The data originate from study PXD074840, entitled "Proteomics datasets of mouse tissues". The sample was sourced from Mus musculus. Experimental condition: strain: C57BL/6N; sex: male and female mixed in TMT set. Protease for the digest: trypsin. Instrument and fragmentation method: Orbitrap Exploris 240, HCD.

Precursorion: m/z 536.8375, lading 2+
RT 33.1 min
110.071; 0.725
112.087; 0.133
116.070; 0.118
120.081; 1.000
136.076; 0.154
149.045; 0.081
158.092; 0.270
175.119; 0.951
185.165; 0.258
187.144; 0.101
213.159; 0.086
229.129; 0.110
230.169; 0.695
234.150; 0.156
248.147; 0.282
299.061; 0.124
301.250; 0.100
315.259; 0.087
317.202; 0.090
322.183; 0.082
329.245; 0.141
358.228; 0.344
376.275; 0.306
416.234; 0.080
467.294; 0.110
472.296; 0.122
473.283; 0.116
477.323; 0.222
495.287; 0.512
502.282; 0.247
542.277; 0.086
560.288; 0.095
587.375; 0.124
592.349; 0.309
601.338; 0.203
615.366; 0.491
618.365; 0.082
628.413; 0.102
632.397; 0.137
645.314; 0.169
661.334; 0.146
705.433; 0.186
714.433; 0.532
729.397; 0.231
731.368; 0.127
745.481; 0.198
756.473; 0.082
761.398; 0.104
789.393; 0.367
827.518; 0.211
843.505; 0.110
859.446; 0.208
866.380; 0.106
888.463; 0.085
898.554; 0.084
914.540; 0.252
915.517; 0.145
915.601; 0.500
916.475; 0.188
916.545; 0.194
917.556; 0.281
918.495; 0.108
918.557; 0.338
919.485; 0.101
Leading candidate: [TMT6plex]-SQGIVLAR, almost certain
Modified residues: a TMT 6/10/11-plex tag on the N-terminus
Monoisotopic mass: 1071.6603 Da
Backbone bonds with an ion: 7 of 7
Order not fixed by the main ion series: none
Fragment matches:
ion	m/z
y1	175.12
y6	628.41
y7	756.47
b1	317.20
b3	502.28
b4	615.37
b5	714.43
b6	827.52
b7	898.55
y1-NH3	158.09
y2-NH3	229.13
a4	587.38
imm. R-NH3	112.09
intact tag	230.17